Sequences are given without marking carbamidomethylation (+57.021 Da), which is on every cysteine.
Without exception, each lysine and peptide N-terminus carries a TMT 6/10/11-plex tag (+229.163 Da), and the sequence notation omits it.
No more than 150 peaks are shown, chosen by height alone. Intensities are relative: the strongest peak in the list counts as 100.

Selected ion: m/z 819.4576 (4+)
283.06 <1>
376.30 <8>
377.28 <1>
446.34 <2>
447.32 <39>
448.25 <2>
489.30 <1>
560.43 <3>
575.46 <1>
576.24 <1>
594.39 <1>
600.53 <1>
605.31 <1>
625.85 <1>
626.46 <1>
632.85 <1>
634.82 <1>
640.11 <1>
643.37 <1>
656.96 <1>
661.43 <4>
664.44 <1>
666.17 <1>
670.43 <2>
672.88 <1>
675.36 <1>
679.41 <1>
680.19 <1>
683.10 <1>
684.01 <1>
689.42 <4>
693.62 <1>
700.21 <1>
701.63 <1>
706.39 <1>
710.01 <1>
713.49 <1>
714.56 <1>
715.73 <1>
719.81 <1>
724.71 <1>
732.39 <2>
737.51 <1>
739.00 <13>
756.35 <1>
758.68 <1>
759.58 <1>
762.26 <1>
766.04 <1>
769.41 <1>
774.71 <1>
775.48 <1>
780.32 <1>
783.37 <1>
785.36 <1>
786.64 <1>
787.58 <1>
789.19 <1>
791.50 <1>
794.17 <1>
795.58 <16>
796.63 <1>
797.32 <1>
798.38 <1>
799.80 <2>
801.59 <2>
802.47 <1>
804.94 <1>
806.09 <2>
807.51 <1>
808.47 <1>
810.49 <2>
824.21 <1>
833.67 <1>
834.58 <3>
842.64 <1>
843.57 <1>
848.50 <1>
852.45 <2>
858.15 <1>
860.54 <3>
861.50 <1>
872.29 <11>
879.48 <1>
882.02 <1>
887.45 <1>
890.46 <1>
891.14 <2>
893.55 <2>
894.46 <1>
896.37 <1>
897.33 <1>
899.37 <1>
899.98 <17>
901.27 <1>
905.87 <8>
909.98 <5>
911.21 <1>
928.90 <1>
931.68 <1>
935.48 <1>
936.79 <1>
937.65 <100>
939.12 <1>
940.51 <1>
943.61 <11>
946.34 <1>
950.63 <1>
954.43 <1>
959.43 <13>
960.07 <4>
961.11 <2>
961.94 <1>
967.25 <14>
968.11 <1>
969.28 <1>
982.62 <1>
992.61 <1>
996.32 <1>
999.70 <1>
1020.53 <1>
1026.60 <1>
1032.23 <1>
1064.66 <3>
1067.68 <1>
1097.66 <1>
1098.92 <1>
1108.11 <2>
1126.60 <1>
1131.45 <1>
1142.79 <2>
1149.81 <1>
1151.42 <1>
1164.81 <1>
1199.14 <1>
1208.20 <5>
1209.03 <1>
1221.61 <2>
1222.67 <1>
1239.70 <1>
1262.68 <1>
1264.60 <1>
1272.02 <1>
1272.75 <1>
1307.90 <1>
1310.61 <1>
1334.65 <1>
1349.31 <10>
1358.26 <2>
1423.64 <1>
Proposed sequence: NHLPQDSQDLVLGGDVPISSIQATIAK 0.99
Modified residues: only the fixed ones; Monoisotopic mass: 3273.7975 Da; Precursor mass error: +1.2 ppm; Matched intensity: 41%; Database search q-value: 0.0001; Order not fixed by the main ion series: N1-L10, P17-I18, S19-I21, Q22-A23
What each peak is: 376.30 = y1, 377.28 = y1 iso1, 447.32 = y2, 448.25 = y2 iso1, 560.43 = y3, 661.43 = y4, 689.42 = b10^2, 739.00 = b11^2, 795.58 = b12^2, 801.59 = b5-18, 802.47 = b5-18 iso1, 834.58 = y15-18^2, 852.45 = b14^2, 860.54 = y6, 861.50 = y6 iso1, 891.14 = y16-18^2, 899.98 = y16^2, 909.98 = b15^2, 959.43 = b16^2, 1064.66 = b18^2, 1142.79 = b20-18^2, 1208.20 = b21^2, 1349.31 = b24-18^2, 1358.26 = b24^2

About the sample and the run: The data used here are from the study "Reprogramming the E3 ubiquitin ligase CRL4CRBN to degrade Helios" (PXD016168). Organism: Homo sapiens. Experimental condition: run type: fraction series; strain: Jurkat; material: cells; health: T-cell acute lymphoblastic leukemia cell line; time: 4 hours; tmt channels: vehicle (DMSO) x3, ALV1 1 µM, ALV2 1 µM; fraction: 3. The enzyme used for digestion was trypsin. The mass spectrometer used was Orbitrap Fusion Lumos, with CID as the fragmentation method. Expect fragment mass errors of up to 0.5 m/z.